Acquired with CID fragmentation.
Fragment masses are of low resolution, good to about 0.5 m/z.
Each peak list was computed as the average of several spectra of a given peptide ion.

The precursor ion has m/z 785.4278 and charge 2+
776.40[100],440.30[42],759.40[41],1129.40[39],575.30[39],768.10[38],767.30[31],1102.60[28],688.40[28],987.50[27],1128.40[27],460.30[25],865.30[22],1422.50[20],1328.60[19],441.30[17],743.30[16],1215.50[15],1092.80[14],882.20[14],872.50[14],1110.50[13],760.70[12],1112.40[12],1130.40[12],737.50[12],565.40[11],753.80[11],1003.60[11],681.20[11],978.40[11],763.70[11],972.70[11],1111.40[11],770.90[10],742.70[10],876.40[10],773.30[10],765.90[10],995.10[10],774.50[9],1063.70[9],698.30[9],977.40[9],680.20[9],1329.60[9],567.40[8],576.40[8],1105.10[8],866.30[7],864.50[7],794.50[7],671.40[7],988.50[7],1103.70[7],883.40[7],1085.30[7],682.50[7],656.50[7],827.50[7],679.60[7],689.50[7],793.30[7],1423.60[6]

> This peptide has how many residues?
Residues: 14.

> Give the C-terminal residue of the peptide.
Residue: lysine (K).

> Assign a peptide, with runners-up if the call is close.
QILLDDIALDGQQK (prob. 99%)

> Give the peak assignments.
460.30 is y4, 575.30 is y5, 688.40 is y6, 759.40 is y7, 872.50 is y8, 987.50 is y9, 1102.60 is y10, 1215.50 is y11, 1328.60 is y12, 698.30 is b6, 1110.50 is b10, 671.40 is y6-NH3, 565.40 is b5-H2O, 793.30 is b7-H2O, 794.50 is b7-NH3, 864.50 is b8-H2O, 440.30 is a4, 776.40 is prec-H2O²⁺, 576.40 is y5+i, 689.50 is y6+i, 988.50 is y9+i, 1103.70 is y10+i, 1111.40 is b10+i, 1329.60 is y12+i

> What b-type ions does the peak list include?
b6 and b10.